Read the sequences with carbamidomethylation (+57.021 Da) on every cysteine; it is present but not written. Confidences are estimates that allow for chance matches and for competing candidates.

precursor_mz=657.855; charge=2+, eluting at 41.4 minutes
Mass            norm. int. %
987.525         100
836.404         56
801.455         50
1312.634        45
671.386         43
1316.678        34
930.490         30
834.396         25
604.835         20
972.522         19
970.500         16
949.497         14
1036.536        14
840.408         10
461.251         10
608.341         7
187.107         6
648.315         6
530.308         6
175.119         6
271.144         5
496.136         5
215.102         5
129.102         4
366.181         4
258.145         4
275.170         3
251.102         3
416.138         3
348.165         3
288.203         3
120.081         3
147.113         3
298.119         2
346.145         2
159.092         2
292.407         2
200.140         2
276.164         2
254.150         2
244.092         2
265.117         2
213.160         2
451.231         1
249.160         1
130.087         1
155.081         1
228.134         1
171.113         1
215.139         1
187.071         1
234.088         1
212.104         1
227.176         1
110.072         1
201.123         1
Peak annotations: y_1 +R = 175.119, y_2 +L = 288.203, y_4 +NQ = 530.308, y_7 +GTL = 801.455, y_8 +E = 930.490, y_9 +G = 987.525, b_2 +DV = 215.102, y_9-NH3 = 970.500, a_2 = 187.107, int. GEG = 244.092
Top candidate: DVLGEGTLNQLR
Reliability: 99%
Chemical formula: C55H95N17O20; Calculated mass: 1313.6939 Da; Share of listed intensity explained: 37%; Bond coverage: 7 of 11; Observed mass: 1313.695 Da; Stretches of unproven order: D1-V2, G6-L8, N9-Q10

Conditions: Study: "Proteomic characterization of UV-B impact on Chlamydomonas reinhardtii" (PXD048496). The biological source of the sample is Chlamydomonas reinhardtii. Sample conditions: material: cells, membrane-enriched pellet; treatment: control (UV-B blocked); time: 16 h; medium: High Salt Medium. Proteins were subjected to digestion with trypsin. Instrument: Q Exactive HF.